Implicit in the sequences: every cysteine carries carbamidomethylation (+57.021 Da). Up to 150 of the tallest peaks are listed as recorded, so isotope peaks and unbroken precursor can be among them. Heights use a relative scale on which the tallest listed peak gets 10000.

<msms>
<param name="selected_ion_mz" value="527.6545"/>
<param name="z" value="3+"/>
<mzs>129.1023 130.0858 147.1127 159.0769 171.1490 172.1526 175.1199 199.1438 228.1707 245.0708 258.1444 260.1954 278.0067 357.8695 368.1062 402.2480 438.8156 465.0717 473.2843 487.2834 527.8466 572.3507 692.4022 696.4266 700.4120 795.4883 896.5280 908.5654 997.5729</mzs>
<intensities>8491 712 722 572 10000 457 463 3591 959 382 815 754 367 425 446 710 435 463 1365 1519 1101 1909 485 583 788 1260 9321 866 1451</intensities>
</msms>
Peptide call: VVSAVKTPVQVAGGIR (99%)
Formula: C70H125N21O20 | Matched intensity: 63% | Cleavages seen: 8 of 15 | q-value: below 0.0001 | Source protein: 1-(5-phosphoribosyl)-5-[(5-phosphoribosylamino)methylideneamino] imidazole-4-carboxamide isomerase (hisA, A0A060HU26) | Species: Nitrososphaera viennensis | Measured neutral mass: 1579.942 Da | Stretches of unproven order: S3-K6, P8-V9, G13-I15
Identified fragments: 159.0769 -> SA internal | 171.1490 -> a2+ | 172.1526 -> a2+ M+1 | 175.1199 -> y1+ | 199.1438 -> b2+ | 228.1707 -> VK internal | 258.1444 -> VSA internal | 402.2480 -> y4+ | 473.2843 -> y5+ | 572.3507 -> y6+ | 700.4120 -> y7+ | 896.5280 -> y9+ | 997.5729 -> y10+

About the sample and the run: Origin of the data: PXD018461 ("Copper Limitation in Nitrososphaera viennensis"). Sample species: Nitrososphaera viennensis EN76. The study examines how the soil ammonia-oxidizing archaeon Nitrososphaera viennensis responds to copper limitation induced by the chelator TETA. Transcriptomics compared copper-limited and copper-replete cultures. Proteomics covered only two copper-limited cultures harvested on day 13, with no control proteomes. Recorded for this sample: strain: EN76; material: cells; treatment: copper limitation (TETA chelator); time: 13 days; extract: TRIzol protein extract. Digestion protease: trypsin. These spectra were measured on Q Exactive Plus. Charge deconvolution was applied to those fragments whose charge was readable.